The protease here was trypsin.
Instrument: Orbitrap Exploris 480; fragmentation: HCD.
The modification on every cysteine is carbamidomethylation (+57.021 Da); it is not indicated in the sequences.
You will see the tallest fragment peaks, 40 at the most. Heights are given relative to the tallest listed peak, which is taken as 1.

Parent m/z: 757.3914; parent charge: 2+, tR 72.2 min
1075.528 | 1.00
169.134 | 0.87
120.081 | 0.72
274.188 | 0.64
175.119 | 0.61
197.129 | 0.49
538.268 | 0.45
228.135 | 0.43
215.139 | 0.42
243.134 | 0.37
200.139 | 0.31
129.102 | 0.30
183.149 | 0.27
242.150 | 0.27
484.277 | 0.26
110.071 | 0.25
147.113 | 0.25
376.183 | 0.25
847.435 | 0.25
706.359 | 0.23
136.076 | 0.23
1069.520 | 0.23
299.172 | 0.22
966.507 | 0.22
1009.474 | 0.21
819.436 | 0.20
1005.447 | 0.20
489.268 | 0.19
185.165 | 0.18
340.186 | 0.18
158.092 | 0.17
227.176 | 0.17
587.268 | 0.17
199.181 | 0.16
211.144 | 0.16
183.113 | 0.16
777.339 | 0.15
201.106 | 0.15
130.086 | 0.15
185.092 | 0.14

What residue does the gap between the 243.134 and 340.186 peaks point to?
Peak-to-peak difference 97.052; matches proline (P), residue mass 97.053.

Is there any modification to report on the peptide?
Yes (deamidation on N11).

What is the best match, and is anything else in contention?
ELPVPMMNILN[Deamidated]GGK, probability 0.90

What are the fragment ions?
y1-H2O 129.102
y1-NH3 130.086
y1 147.113
a2 215.139
b2 243.134
b3 340.186
y4 376.183
y5 489.268
y10++ 538.268
internal PMMNI 587.268
y8 847.435
y10 1075.528

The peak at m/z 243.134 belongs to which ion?
Ion: b2. m/z: 243.134. Corresponds to the first 2 residues (EL), charge 1+.

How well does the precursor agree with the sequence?
The m/z calculates to 757.3913, so the error is +0.1 ppm.